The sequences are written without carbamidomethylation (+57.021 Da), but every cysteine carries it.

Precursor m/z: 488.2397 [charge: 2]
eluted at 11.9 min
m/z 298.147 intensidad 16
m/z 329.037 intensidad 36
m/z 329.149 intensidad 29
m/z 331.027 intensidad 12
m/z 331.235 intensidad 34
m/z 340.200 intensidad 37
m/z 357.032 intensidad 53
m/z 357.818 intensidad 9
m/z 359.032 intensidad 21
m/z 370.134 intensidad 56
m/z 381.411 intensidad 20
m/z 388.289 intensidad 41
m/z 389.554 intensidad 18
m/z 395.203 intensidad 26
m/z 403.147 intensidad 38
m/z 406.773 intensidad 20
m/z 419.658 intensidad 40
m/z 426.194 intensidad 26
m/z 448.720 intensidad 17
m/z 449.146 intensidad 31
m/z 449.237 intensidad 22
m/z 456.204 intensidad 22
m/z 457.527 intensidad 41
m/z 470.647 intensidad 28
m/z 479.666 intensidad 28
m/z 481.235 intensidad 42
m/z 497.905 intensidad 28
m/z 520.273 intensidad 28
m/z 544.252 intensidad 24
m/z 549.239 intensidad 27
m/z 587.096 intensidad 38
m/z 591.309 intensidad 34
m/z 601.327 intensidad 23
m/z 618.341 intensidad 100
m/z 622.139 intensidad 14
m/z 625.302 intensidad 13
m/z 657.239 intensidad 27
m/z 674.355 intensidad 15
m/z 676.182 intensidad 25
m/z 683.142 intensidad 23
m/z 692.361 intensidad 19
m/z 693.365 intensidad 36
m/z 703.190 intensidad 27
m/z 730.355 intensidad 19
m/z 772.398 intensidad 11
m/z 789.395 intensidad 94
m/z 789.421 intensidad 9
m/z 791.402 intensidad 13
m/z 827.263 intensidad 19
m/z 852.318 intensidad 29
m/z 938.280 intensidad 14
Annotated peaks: 395.20 -> y8^2, 456.20 -> b5, 520.27 -> y5, 591.31 -> y6, 674.36 -> y7-H2O, 692.36 -> y7, 772.40 -> y8-NH3, 789.42 -> y8
Sequences that fit:
- ADPTAGTNTK (confidence 0.75)
Measured neutral mass: 974.465 Da

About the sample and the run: Species of origin: Caulobacter vibrioides NA1000. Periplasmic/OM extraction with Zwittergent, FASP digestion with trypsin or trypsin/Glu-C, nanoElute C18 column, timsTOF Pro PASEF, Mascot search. Sample conditions: strain: NA1000; medium: PYE. The protease here was trypsin. Which instrument? timsTOF Pro.